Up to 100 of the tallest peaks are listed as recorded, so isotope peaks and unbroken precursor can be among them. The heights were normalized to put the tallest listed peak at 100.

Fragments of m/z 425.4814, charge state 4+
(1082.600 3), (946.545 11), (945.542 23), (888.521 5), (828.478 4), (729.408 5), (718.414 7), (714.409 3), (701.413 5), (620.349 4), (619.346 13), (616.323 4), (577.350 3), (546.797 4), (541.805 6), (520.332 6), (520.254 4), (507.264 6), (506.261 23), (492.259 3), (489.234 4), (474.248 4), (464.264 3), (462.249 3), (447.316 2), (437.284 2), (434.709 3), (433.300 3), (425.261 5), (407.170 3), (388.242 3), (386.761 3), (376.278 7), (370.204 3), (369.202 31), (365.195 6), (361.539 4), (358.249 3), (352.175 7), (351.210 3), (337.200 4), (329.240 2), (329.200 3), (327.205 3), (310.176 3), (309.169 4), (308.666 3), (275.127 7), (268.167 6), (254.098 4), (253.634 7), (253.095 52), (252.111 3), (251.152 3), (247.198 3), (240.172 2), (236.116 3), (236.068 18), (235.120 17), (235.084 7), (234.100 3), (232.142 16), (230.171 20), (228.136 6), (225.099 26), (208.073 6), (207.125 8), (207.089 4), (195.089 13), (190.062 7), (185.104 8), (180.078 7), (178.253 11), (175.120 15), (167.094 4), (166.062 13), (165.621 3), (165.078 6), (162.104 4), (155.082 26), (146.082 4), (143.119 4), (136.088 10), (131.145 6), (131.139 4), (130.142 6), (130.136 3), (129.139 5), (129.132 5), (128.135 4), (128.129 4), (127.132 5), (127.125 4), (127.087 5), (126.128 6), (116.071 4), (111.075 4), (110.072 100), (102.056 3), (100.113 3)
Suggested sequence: DHPGLPHGGLVIHHGR
Certainty: 0.99
Mass error: +6.0 ppm
Bond coverage: 13 of 15
Protein: Meso-diaminopimelate D-dehydrogenase (Dhaf_0187, B8FZH2)
Protein's organism: Desulfitobacterium hafniense
Neutral mass: 1697.896 Da
Fragment matches: imm(H) 110.072; imm(H) isotope 111.075; tag reporter 126.128; int. PG-CO 127.087; tag reporter 127.125; tag reporter 127.132; tag reporter 128.129; tag reporter 128.135; tag reporter 129.132; tag reporter 129.139; tag reporter 130.136; tag reporter 130.142; tag reporter 131.139; tag reporter 131.145; int. PG 155.082; int. HG-CO 167.094; y1+ 175.120; y3++ 185.104; int. HG 195.089; int. HP-CO 207.125; a2+ 225.099; int. GGL 228.136; y2+ 232.142; b2-H2O+ 235.084; int. HP 235.120; int. IH 251.152; int. HGG 252.111; b2+ 253.095; y4++ 253.634; b2+ isotope 254.098; int. PGL 268.167; int. HH 275.127; y5++ 310.176; int. GGLV 327.205; y3-NH3+ 352.175; y10+++ 361.539; int. HGGL 365.195; y3+ 369.202; y3+ isotope 370.204; b4+ 407.170; b9++ 434.709; int. PHGGL 462.249; y4-NH3+ 489.234; a5+ 492.259; y4+ 506.261; y4+ isotope 507.264; b5+ 520.254; y10++ 541.805; y5+ 619.346; y5+ isotope 620.349; y6+ 718.414; y8+ 888.521; y9+ 945.542; y9+ isotope 946.545; y10+ 1082.600

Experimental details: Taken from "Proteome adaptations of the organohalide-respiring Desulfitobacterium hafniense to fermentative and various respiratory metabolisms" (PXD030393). Sample species: Desulfitobacterium hafniense DCB-2. Experimental condition: strain: DCB-2; material: cells; extract: OFF-Gel peptide fraction; fraction: 09. Peptides were produced with trypsin as the protease. Instrument = Orbitrap Fusion Lumos; fragmentation = HCD.